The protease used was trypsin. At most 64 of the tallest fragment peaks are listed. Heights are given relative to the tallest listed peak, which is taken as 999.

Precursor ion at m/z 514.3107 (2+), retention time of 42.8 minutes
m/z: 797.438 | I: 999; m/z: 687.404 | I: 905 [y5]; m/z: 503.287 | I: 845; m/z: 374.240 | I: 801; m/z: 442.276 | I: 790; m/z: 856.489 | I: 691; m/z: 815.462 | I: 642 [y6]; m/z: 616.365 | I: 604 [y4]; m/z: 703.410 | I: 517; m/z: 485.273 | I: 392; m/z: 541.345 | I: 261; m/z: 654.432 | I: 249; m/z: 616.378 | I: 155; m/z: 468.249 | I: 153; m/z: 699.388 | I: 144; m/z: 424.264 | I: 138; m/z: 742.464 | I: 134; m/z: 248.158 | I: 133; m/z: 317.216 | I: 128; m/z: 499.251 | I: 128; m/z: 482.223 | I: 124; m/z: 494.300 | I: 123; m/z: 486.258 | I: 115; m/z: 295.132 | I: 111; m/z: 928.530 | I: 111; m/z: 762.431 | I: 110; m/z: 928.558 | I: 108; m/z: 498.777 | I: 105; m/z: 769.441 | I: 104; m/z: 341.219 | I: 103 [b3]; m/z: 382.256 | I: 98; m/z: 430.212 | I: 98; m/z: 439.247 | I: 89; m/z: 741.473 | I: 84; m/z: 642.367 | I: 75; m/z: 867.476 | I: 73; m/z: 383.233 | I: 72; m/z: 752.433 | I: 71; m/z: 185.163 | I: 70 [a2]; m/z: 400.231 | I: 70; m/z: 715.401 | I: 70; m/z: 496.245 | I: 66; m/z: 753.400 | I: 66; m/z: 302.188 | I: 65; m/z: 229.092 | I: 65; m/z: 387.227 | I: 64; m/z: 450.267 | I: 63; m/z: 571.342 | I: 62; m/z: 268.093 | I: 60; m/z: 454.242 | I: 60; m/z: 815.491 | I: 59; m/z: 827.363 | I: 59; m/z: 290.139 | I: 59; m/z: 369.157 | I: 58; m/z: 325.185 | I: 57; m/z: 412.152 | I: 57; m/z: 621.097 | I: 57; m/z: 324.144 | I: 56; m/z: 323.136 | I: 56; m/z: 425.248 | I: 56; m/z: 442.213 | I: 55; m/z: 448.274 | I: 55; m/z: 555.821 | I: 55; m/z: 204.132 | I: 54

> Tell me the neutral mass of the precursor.
1026.607 Da. Working: subtract the proton mass 1.00728 from the m/z, then multiply by 2.

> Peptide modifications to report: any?
No reportable modification.

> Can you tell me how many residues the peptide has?
Its length is 8 residues.

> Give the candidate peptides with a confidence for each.
VLQARRER
Chance of being right: 0.95

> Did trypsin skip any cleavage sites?
2, C-terminal to R5 and R6.

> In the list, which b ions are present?
b3.

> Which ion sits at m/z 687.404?
At m/z 687.404: y5, corresponding to the last 5 residues (ARRER), charge 1+.

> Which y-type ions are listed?
y4, y5 and y6.